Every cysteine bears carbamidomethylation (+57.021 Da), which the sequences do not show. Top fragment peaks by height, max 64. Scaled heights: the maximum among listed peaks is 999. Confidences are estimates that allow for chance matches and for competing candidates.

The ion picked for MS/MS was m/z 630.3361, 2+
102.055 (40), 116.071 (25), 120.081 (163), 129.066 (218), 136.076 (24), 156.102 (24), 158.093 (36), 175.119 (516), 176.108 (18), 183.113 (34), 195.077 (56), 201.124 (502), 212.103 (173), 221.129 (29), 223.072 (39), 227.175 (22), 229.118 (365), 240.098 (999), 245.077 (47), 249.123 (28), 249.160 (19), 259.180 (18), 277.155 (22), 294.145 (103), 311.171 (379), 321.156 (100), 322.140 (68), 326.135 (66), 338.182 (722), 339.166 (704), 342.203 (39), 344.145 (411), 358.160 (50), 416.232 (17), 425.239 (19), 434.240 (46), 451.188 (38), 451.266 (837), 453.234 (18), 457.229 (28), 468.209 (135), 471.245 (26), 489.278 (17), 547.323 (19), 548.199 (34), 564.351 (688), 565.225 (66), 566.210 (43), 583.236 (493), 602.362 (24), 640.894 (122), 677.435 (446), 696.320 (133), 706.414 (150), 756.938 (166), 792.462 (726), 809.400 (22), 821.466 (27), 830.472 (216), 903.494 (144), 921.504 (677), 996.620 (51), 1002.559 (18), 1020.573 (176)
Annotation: y1 +R at 175.119; y2 +Y at 338.182; y3 +L at 451.266; y4 +L at 564.351; y5 +L at 677.435; y6 +D at 792.462; y7 +E at 921.504; y8 +V at 1020.573; b2 +[-17.0265]-QQ at 240.098; b3 +V at 339.166; b4 +E at 468.209; b5 +D at 583.236; b6 +L at 696.320; b7 +L at 809.400; y1-NH3 at 158.093; y3-NH3 at 434.240; y4-NH3 at 547.323; y7-H2O at 903.494; y8-H2O at 1002.559; b2-NH3 at 223.072; b3-H2O at 321.156; b3-NH3 at 322.140; b5-H2O at 565.225; b5-NH3 at 566.210; a2 at 212.103; a3 at 311.171; int(VE-CO) at 201.124; int(LL) at 227.175; int(VE) at 229.118; int(ED) at 245.077; int(LY-CO) at 249.160; int(LY) at 277.155; int(VED-H2O) at 326.135; int(DLL) at 342.203; int(VED) at 344.145; int(EDL) at 358.160; int(VEDL) at 457.229; int(EDLL) at 471.245; Imm-E at 102.055; Imm-Y at 136.076
Putative IDs:
* [-17.0265]-QQVEDLLLYR - 0.99
Mods: cyclisation to pyroglutamate on the N-terminus
Elemental formula: C57H90N14O18
Mass error: +1.5 ppm
Bond coverage: 8 of 9
Protein match: Heat shock protein (htpG, P74702)
Protein positions: 374-383
Measured neutral mass: 1258.658 Da

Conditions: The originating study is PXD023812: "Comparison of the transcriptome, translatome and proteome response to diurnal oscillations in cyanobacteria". Sample species: Synechocystis sp. PCC 6803 substr. GT-I. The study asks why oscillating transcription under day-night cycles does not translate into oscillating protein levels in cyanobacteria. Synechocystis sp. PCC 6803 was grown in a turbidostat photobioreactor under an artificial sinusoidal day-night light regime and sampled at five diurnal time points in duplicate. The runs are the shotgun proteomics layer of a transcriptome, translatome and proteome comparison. Conditions of this sample: strain: PCC 6803 substrain GT-I; material: cells; medium: BG-11; setting: turbidostat photobioreactor, artificial day-night light regime, 7% CO2. Proteins were proteolysed with trypsin. Fragmentation by HCD; spectra measured on Q Exactive HF.